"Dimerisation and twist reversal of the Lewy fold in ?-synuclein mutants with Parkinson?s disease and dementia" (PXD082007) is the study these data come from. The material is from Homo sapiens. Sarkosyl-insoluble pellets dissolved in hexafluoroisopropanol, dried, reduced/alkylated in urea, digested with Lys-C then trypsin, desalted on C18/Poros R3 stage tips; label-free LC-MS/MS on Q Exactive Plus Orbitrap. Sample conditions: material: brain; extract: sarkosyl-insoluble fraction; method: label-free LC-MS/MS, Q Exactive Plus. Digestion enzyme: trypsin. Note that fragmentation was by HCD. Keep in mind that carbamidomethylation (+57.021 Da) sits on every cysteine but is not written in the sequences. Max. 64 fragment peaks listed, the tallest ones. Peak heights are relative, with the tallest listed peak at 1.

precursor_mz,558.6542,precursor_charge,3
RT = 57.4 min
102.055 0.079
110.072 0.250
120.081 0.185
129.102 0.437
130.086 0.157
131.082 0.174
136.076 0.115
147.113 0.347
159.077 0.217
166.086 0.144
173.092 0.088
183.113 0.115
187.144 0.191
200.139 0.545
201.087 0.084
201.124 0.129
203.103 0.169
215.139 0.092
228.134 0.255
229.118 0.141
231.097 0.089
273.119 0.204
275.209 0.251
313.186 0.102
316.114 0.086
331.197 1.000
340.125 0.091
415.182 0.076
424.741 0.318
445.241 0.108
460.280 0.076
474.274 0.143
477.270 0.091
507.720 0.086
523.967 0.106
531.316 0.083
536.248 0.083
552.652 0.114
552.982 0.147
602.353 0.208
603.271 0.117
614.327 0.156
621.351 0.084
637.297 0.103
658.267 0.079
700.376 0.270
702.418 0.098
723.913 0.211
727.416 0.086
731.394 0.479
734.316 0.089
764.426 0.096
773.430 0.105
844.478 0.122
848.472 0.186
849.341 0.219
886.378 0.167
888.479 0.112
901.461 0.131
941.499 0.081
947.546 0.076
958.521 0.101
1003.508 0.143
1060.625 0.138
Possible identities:
#1 NIVRLHDVLHSDKK (0.99)
Chemical formula: C73H124N24O21
Intensity explained: 41%
Bond coverage: 8 of 13
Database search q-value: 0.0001
Order taken from the database: N1-I2, V3-H6, S11-D12
Peak assignments: 200.14 is a_2; 129.10 is y_1-H2O; 147.11 is y_1; 424.74 is b_7++; 700.38 is b_12++; 228.13 is b_2; 275.21 is y_2; 110.07 is immonium H; 723.91 is y_12++; 848.47 is b_7; 130.09 is y_1-NH3; 614.33 is y_5; 552.98 is parent-NH3+++; 474.27 is b_8++; 1060.63 is b_9; 552.65 is parent-H2O+++; 764.43 is b_13++; 477.27 is y_4; 340.13 is internal HSD; 727.42 is y_6; 941.50 is y_8; 947.55 is b_8
Apparently also in the isolation window: IDADINVTQK (2+), giving 229.12 is b_2; 415.18 is b_4; 702.42 is y_6; 888.48 is y_8; 1003.51 is y_9